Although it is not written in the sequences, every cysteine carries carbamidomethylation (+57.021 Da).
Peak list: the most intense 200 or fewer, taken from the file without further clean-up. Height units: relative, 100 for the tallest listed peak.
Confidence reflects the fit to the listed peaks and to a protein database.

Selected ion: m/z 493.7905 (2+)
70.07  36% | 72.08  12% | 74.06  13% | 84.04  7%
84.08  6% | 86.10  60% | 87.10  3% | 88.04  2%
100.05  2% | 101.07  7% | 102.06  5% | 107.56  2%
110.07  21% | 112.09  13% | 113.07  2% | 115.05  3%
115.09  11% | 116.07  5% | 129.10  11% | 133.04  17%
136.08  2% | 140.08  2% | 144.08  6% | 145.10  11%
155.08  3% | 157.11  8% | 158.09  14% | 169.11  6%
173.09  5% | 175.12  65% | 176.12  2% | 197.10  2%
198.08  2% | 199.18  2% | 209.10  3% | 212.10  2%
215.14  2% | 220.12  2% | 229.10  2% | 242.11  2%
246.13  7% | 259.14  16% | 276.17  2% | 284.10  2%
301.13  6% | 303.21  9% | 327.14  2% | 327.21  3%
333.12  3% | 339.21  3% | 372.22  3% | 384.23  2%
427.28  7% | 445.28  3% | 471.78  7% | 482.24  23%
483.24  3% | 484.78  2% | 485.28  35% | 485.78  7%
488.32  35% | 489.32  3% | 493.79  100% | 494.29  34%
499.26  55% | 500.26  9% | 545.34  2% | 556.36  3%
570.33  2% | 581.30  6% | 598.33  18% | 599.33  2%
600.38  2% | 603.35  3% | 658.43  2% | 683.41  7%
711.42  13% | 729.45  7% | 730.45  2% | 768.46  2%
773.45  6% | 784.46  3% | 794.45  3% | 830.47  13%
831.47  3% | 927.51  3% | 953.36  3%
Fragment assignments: {"175.12": "y1 +R", "276.17": "y2 +T", "488.32": "y4 +VL", "603.35": "y5 +D", "773.45": "y7 +GI", "830.47": "y8 +G", "384.23": "b4", "499.26": "b5 +D", "598.33": "b6 +V", "711.42": "b7 +L", "157.11": "y1-H2O", "158.09": "y1-NH3", "259.14": "y2-NH3", "372.22": "y3-NH3", "197.10": "b2-NH3", "482.24": "b5-NH3", "581.30": "b6-NH3", "794.45": "b8-H2O", "484.78": "precursor-H2O 2+", "485.28": "precursor-NH3 2+", "493.79": "precursor 2+", "115.05": "int. GG", "215.14": "int. LT", "72.08": "imm. V", "74.06": "imm. T", "86.10": "imm. L/I", "88.04": "imm. D", "112.09": "imm. R-NH3", "87.10": "imm. L/I isotope", "176.12": "y1 isotope", "483.24": "b5-NH3 isotope", "485.78": "precursor-NH3 2+ isotope", "489.32": "y4 isotope", "494.29": "precursor 2+ isotope", "500.26": "b5 isotope", "599.33": "b6 isotope", "831.47": "y8 isotope"}
Leading candidate: RGGIDVLTR
Certainty: 99%
Lower-ranked matches: none
Modified residues: none; Error: -0.4 ppm; Backbone bonds with an ion: 7 of 8; Observed mass: 985.566 Da

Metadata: The material is from Hyphomicrobium sp. MC8b. Recorded for this sample: strain: MC8b; material: cells; medium: mineral minimal medium; time: exponential phase; genome: PRJEB40967. Proteins were cut into peptides with trypsin. Data acquired on Q Exactive HF.